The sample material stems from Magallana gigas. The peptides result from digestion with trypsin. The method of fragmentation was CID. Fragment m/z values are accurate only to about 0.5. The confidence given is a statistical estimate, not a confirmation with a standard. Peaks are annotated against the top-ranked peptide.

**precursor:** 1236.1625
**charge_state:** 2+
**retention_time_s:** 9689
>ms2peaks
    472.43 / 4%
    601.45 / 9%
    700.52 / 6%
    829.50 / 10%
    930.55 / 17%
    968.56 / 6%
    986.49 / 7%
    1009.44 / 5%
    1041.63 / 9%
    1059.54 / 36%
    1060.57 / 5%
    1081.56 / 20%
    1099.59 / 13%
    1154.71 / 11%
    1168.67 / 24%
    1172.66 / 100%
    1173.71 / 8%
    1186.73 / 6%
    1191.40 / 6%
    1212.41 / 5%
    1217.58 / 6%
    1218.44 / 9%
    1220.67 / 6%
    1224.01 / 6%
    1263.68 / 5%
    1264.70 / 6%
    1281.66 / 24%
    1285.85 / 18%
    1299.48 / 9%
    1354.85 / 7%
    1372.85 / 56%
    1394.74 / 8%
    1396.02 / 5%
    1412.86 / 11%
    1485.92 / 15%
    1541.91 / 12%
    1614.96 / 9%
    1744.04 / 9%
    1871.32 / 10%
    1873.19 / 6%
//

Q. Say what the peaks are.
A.
y4 472.43
y5 601.45
y6 700.52
y7 829.50
y8 930.55
b9-H2O 968.56
b9 986.49
y9-H2O 1041.63
y9 1059.54
y9 13C 1060.57
b10-H2O 1081.56
b10 1099.59
y10-H2O 1154.71
b11-H2O 1168.67
y10 1172.66
y10 13C 1173.71
b11 1186.73
b12-H2O 1281.66
y11 1285.85
y12-H2O 1354.85
y12 1372.85
b13-H2O 1394.74
b13 1412.86
y13 1485.92
b14 1541.91
y14 1614.96
y15 1744.04
y16 1873.19

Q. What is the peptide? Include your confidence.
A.
1. GTVIDIEEEISILETEVEILAR, probability 99%

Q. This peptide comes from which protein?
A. Heat shock 70 kDa protein 12B (A0A8W8L1B7), residues 571 to 592; number of other genes with the same peptide: 1.

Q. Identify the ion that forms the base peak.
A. Peak m/z 1172.66 -> y10: the last 10 residues (LETEVEILAR), charge 1+.

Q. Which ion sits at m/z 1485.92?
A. Peak at m/z 1485.92, assigned y13: the last 13 residues (ISILETEVEILAR), charge 1+.